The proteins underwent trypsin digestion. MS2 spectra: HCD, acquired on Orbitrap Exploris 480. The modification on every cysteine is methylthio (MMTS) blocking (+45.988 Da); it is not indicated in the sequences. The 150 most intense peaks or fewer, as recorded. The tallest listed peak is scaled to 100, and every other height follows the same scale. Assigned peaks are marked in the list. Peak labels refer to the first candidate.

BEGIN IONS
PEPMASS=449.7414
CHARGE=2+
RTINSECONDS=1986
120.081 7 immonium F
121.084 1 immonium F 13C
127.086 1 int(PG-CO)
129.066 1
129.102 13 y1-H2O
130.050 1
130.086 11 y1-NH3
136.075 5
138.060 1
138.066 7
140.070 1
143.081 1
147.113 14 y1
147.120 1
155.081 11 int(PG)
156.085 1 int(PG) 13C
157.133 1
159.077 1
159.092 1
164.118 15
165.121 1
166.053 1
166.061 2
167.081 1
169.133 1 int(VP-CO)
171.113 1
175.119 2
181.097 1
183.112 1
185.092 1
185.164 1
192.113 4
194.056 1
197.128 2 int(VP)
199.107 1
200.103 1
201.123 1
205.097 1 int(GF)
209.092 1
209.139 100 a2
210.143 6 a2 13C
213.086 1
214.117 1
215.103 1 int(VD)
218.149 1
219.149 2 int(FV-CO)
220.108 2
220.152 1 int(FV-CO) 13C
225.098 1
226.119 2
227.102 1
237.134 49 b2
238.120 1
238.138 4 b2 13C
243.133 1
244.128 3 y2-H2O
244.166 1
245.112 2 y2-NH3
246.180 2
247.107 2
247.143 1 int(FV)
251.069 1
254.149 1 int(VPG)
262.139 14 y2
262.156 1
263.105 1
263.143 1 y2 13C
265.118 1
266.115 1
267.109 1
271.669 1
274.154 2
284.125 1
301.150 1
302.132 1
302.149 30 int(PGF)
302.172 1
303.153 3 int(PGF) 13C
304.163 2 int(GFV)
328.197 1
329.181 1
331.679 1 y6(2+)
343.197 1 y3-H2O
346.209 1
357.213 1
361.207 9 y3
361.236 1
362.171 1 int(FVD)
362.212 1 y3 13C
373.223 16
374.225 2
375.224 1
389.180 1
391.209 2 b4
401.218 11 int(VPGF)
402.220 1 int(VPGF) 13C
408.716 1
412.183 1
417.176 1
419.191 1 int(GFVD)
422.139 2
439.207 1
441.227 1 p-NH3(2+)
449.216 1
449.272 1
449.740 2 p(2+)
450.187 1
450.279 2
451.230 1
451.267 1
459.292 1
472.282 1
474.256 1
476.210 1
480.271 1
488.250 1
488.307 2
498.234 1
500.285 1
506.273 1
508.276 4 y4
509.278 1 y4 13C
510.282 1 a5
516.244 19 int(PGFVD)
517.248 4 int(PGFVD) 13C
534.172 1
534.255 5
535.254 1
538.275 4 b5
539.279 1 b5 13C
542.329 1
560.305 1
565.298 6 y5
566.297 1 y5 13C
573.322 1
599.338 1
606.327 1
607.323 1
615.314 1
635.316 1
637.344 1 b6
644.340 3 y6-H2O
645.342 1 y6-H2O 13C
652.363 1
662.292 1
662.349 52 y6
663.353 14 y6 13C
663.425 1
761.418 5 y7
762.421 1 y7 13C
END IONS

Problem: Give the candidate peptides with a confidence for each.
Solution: HVPGFVDK, confident

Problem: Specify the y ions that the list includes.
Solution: y1, y2, y3, y4, y5, y6 and y7.

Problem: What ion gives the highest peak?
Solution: m/z 209.139 is identified as a2, representing the first 2 residues (HV), charge 1+, minus CO.

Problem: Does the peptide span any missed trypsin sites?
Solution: None.

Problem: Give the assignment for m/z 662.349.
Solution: The identity of the m/z 662.349 peak is y6: the last 6 residues (PGFVDK), charge 1+.